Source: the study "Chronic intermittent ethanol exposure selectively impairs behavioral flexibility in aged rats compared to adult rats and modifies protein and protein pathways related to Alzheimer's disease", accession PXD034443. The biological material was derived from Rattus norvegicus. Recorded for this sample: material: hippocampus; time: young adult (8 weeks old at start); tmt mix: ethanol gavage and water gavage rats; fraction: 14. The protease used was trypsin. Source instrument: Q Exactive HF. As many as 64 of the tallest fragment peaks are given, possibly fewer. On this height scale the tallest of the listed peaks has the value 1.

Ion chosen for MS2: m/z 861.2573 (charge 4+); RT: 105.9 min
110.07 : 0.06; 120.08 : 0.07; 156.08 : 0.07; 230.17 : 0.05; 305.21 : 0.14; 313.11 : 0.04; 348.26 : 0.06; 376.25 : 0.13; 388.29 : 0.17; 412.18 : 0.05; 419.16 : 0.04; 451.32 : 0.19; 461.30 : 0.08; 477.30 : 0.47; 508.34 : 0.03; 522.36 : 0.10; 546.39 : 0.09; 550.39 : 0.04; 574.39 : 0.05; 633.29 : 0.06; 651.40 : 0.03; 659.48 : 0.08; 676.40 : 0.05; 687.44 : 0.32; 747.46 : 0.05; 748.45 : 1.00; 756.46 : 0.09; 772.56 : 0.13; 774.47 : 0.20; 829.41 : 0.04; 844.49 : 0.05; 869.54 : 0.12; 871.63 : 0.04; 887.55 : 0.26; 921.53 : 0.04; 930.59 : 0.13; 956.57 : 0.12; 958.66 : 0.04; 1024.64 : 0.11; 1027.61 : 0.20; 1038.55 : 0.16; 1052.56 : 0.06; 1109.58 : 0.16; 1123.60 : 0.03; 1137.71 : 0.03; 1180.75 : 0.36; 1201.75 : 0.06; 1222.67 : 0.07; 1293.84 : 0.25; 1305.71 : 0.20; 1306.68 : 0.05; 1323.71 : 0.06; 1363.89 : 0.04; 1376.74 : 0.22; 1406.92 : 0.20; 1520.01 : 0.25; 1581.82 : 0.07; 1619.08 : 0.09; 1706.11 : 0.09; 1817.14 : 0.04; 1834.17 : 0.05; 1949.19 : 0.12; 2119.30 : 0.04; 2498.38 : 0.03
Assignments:
  451.32 y1 +K[TMTpro]
  522.36 y2 +A
  651.40 y3 +E
  748.45 y4 +P
  1180.75 y5 +K[TMTpro]
  1293.84 y6 +L
  1406.92 y7 +L
  1520.01 y8 +L
  1619.08 y9 +V
  1706.11 y10 +S
  1834.17 y11 +Q
  1949.19 y12 +D
  1024.64 y13 2+ +V
  2119.30 y14 +A
  376.25 b1 +[TMTpro]-A
  477.30 b2 +T
  687.44 b4 +PL
  774.47 b5 +S
  887.55 b6 +L
  1038.55 b7 +C[Trioxidation]
  1109.58 b8 +A
  1222.67 b9 +L
  1323.71 b10 +T
  1817.14 y11-NH3
  756.46 b5-H2O
  869.54 b6-H2O
  1305.71 b10-H2O
  1376.74 b11-H2O
  348.26 a1
  546.39 int(LK[TMTpro])
  633.29 int(PLSLC[Trioxidation]A)
  659.48 int(LLK[TMTpro])
  772.56 int(LLLK[TMTpro])
  305.21 tag ion
What it could be: {"[TMTpro]-ATPLSLC[Trioxidation]ALTAVDQSVLLLK[TMTpro]PEAK[TMTpro]": "90%"}
Modifications: a TMTpro tag on the N-terminus, trioxidation on C7, a TMTpro tag on K20 and a TMTpro tag on K24
Calculated mass: 3440.9986 Da
Mass error: +0.4 ppm
Intensity explained: 76%
Observed mass: 3441.000 Da